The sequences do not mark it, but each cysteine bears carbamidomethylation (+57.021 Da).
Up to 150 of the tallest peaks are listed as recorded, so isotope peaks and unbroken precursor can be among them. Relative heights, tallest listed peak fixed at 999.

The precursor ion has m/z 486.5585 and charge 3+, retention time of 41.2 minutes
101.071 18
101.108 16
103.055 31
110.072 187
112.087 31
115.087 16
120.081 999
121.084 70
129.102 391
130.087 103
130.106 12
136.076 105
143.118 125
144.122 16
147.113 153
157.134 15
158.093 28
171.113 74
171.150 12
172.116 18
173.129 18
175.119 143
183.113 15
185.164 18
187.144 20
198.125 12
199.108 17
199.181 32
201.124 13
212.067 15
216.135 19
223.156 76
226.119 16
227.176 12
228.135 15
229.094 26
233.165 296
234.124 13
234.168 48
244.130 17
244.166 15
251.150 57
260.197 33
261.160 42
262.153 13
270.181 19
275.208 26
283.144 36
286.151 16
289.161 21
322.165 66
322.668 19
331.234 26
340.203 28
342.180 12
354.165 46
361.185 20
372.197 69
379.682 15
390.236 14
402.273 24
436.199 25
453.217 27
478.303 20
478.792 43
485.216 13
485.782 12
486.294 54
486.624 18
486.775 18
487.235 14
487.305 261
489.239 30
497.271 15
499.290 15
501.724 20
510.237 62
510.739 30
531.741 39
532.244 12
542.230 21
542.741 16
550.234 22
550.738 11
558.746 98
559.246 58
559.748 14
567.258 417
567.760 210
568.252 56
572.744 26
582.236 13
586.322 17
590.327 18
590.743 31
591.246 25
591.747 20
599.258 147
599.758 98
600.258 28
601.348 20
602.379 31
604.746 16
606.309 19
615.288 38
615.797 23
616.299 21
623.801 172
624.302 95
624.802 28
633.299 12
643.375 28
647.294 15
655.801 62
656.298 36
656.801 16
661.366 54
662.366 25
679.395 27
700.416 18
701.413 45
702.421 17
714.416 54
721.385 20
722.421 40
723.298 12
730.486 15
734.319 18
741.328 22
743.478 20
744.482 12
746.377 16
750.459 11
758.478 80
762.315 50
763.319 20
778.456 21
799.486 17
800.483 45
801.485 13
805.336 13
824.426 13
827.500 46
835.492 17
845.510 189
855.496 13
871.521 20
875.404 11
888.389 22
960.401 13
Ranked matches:
* FLNNFDRDM(ox)NR, secure, 99%
Mods: oxidation on M9
Chemical formula: C61H92N20O20S
Precursor error: +1.3 ppm
Intensity explained: 46%
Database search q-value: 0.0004
From protein: 1,4-alpha-glucan-branching enzyme (GBE1, Q04446)
Location: 579-589
Organism: Homo sapiens
Peak assignments:
  120.081 F immonium
  567.258 y9-CH4SO 2+
  233.165 a2
  567.760 y9-CH4SO 2+ isotope
  623.801 y10-CH4SO 2+
  599.258 y9 2+
  175.119 y1
  599.758 y9 2+ isotope
  624.302 y10-CH4SO 2+ isotope
  121.084 F immonium isotope
  372.197 y3-CH4SO
  322.165 y5-CH4SO 2+
  510.237 y8-CH4SO 2+
  655.801 y10 2+
  234.168 a2 isotope
  354.165 y5 2+
  261.160 b2
  656.298 y10 2+ isotope
  112.087 R-NH3 immonium
  590.743 y9-NH3 2+
  489.239 b4
  510.739 y8-CH4SO 2+ isotope
  600.258 y9 2+ 2nd isotope
  158.093 y1-NH3
  624.802 y10-CH4SO 2+ 2nd isotope
  591.246 y9-NH3 2+ isotope
  436.199 y3
  289.161 y2
  542.230 y8 2+
  591.747 y9-NH3 2+ 2nd isotope
  322.668 y5-CH4SO 2+ isotope
  734.319 b6-NH3
  656.801 y10 2+ 2nd isotope
  647.294 y10-NH3 2+
  805.336 y6-NH3
  342.180 internal-LNN
Further peaks fit a co-eluting peptide: SGVSLAALKK [z=2] - y1 147.113, b3 244.130, y2 275.208, b7 586.322, y7 730.486, b9 827.500

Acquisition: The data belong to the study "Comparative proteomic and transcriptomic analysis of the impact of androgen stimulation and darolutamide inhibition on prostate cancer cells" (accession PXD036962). In terms of species, the sample is from Homo sapiens. Enzyme: trypsin. Run on Q Exactive Plus, fragmented with HCD.